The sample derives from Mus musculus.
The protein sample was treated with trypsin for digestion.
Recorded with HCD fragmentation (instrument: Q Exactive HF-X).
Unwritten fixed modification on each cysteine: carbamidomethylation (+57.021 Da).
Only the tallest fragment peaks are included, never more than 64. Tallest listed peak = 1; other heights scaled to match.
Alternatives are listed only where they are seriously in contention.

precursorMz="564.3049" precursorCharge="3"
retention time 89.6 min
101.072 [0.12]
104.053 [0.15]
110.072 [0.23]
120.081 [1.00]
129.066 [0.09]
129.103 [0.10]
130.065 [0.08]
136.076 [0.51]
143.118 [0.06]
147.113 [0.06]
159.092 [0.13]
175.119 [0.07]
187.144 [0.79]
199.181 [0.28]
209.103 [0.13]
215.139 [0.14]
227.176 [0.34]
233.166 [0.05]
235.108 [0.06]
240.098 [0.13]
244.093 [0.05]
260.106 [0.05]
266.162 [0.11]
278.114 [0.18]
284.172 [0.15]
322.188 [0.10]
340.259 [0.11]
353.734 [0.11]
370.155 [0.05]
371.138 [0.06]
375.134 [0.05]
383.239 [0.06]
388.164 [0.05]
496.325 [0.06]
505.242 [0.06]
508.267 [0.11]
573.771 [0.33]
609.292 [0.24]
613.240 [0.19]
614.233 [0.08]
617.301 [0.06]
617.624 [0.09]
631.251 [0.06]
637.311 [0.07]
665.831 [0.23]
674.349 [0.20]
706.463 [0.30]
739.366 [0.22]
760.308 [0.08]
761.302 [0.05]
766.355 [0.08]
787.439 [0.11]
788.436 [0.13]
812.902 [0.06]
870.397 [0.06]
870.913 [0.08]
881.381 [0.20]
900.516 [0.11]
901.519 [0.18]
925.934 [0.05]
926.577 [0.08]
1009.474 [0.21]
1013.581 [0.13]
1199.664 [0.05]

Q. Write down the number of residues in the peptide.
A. 14 residues in total.

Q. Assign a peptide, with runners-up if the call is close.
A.
1) TIYNWSGYPLLVHK - high

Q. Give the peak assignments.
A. {"a2": 187.14, "Imm-Y": 136.08, "y6": 706.46, "Imm-H": 110.07, "y2": 284.17, "b2": 215.14, "y9": 1013.58, "Imm-W": 159.09, "y2-H2O": 266.16, "y6²⁺": 353.73, "y1-H2O": 129.10, "y3": 383.24, "y4": 496.33, "y1": 147.11, "y10": 1199.66}
Another precursor seems to contribute: QQMQDFFLAHKDEEWFR/4 at m/z 564.52, with y1 175.12, y2 322.19, b3 388.16, y3 508.27, b5 631.25, y4 637.31, y5 766.36, y6 881.38, y7 1009.47